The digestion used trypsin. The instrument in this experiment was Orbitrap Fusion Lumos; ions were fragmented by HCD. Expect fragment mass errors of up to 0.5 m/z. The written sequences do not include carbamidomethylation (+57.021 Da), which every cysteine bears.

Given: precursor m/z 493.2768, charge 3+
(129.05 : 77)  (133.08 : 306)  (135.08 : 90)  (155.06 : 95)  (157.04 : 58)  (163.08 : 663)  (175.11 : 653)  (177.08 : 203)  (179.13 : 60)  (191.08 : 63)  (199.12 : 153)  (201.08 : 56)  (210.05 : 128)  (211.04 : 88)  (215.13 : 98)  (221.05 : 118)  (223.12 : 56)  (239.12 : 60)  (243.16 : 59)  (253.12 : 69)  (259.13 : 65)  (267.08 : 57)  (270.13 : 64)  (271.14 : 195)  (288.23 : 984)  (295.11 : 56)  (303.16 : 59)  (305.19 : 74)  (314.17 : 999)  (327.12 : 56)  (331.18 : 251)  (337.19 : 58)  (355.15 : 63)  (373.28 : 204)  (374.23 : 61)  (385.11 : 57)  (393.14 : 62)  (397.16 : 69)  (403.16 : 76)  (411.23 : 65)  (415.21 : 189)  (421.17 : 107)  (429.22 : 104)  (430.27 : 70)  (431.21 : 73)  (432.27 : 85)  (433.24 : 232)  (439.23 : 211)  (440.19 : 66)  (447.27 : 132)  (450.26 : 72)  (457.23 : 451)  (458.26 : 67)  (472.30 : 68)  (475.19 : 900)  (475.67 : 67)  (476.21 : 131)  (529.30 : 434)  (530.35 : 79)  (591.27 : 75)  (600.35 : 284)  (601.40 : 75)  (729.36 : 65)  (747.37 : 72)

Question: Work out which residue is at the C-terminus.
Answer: It is arginine (R).

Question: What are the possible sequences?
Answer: [Carbamyl]-LKEVFSMAGVVVR
Probability: 0.85
Runners-up: something else, probability 0.15

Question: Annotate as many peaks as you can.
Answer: 129.05 [a1] | 175.11 [y1] | 373.28 [y3] | 397.16 [b3-NH3] | 472.30 [y4] | 475.19 [b8 2+] | 529.30 [y5] | 530.35 [y5 iso1] | 600.35 [y6] | 601.40 [y6 iso1] | 747.37 [b6]

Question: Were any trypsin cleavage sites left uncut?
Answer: The sequence shows 1: after K2.

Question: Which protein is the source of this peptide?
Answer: Heterogeneous nuclear ribonucleoprotein M (HNRNPM, P52272), residues 220 to 232.

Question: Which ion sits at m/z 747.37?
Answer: Peak m/z 747.37 -> b6: the first 6 residues (LKEVFS), charge 1+.

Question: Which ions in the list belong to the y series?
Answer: y1, y3, y4, y5 and y6.